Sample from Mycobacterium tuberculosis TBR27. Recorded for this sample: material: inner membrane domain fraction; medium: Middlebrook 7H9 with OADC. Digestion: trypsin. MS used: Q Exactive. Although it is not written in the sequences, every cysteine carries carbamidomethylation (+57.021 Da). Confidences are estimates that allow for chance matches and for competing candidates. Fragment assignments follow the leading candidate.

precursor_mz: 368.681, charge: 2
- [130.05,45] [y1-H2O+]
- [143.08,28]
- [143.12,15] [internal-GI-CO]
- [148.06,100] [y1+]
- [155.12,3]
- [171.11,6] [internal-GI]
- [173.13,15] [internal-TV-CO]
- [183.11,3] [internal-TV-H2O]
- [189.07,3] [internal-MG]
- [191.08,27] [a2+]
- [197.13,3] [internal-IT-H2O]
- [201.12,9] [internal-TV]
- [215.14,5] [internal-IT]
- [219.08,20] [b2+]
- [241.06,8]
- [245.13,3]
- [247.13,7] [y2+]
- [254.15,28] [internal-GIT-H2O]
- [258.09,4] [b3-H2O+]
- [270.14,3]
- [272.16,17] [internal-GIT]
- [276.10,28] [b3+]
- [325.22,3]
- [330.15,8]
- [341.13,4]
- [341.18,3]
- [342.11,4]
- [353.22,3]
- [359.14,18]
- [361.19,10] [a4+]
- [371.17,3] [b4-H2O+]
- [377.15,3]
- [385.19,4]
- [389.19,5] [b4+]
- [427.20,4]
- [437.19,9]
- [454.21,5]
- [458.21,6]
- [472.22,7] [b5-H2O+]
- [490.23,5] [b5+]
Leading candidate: SMGITVE 99%
Cleavages seen: 5 of 6
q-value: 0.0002
Protein: Large ribosomal subunit protein uL11 (rplK, P9WHE5)
Location: 136-142
Species: Mycobacterium tuberculosis
Residues the ladder does not order: S1-M2